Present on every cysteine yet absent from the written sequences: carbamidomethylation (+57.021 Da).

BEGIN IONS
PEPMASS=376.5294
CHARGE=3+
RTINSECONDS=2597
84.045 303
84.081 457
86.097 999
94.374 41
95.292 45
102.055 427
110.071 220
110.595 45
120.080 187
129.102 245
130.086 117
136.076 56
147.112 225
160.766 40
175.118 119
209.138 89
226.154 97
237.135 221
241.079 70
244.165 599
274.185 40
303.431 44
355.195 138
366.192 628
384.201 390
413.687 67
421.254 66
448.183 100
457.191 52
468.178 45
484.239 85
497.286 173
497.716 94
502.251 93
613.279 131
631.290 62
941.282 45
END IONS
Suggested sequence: HVFLEEEPK (almost certain)
PTMs: none
Precursor error: +0.4 ppm
Cleavages seen: 6 of 8
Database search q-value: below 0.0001
Protein: Cell shape-determining protein MreB (mreB, A0ABN3ZDS0)
Location: 125-133
Species: Bacillus atrophaeus
Precursor neutral mass: 1126.566 Da
Order not shown by the fragments: H1-V2
Labelled peaks: 86.10 [immonium L/I], 366.19 [b3-H2O+], 244.17 [y2+], 84.08 [immonium K-NH3], 102.06 [immonium E], 384.20 [b3+], 84.05 [immonium E-H2O], 129.10 [y1-H2O+], 147.11 [y1+], 237.14 [b2+], 110.07 [immonium H], 120.08 [immonium F], 497.29 [b4+], 355.20 [y3-H2O+], 613.28 [y5-H2O+], 130.09 [y1-NH3+], 226.15 [y2-H2O+], 502.25 [y4+], 209.14 [a2+], 484.24 [y4-H2O+], 631.29 [y5+]

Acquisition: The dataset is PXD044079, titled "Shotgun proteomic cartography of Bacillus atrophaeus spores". Material from Bacillus atrophaeus ATCC 9372 was analysed. Experimental condition: strain: ATCC 9372; material: spores; extract: SDS-PAGE single band, trypsin digest. Cleaved with trypsin. Spectrometer: Q Exactive HF.